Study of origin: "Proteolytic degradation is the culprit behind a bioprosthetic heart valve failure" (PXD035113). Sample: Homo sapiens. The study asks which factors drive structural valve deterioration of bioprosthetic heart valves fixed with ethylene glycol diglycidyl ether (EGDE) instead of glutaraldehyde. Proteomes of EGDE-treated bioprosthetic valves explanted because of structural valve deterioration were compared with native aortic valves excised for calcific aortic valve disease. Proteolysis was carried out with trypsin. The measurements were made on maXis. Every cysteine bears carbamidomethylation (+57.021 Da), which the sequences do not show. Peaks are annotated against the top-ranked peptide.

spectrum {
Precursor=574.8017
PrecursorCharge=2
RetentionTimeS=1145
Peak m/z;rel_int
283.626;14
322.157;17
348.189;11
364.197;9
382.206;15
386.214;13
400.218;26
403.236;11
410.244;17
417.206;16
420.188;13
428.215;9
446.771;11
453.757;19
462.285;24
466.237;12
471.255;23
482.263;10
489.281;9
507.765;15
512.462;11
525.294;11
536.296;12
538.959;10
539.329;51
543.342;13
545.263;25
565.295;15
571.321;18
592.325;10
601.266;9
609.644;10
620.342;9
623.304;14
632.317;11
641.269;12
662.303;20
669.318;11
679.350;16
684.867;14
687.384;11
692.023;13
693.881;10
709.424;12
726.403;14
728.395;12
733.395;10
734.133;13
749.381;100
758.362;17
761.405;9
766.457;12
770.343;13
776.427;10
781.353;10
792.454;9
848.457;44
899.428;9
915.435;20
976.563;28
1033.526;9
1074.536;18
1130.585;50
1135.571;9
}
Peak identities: 749.381 y7, 848.457 y8 +V, 976.563 y9 +K, 400.218 b4, 471.255 b5 +A, 758.362 b8 +SEA, 1074.536 y10-NH3, 382.206 b4-H2O, 669.318 b7-H2O
Best match: GDKVASEALMK - very high, 99%
Mods: none | Monoisotopic mass: 1147.5907 Da | Precursor error: -1.6 ppm | Cleavages seen: 5 of 10 | Protein match: Periostin (POSTN, Q15063) | Measured neutral mass: 1147.589 Da | Cleavage: one end was not made by the enzyme | Residues the ladder does not order: G1-D2, S6-A8, L9-K11